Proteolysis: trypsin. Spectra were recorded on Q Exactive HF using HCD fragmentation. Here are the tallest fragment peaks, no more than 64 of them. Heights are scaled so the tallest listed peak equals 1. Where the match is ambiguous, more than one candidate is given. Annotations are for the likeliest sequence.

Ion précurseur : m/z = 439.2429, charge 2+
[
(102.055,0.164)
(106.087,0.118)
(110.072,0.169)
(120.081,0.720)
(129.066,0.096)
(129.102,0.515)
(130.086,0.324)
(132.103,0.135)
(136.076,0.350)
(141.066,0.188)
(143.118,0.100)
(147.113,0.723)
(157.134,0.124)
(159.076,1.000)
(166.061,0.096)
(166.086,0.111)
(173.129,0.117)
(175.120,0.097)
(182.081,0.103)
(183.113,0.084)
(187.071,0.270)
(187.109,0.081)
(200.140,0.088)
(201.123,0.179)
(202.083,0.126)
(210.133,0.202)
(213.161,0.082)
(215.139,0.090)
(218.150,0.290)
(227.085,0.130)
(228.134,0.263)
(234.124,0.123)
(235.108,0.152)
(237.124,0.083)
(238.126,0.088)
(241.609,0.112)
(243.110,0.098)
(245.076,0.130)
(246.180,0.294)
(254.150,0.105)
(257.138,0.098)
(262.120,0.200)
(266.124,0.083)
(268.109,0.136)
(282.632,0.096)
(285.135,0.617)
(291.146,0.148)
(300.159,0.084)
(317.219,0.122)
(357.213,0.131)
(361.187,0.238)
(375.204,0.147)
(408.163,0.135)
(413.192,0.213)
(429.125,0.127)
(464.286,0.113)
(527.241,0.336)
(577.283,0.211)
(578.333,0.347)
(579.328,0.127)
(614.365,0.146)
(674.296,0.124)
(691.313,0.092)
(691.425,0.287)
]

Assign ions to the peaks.
ion	m/z
y1 +K	147.113
y2 +A	218.150
y3 +V	317.219
y4 +F	464.286
y5 +N	578.333
b2 +DA	187.071
b3 +I	300.159
y1-H2O	129.102
y1-NH3	130.086
y2-H2O	200.140
y2-NH3	201.123
a2	159.076
internal NFV	361.187
internal INF	375.204
immonium F	120.081

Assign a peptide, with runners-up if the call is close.
1. DAINFVAK - 0.99

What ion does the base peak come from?
m/z: 159.076 | Ion: a2 | Description: the first 2 residues (DA), charge 1+, minus CO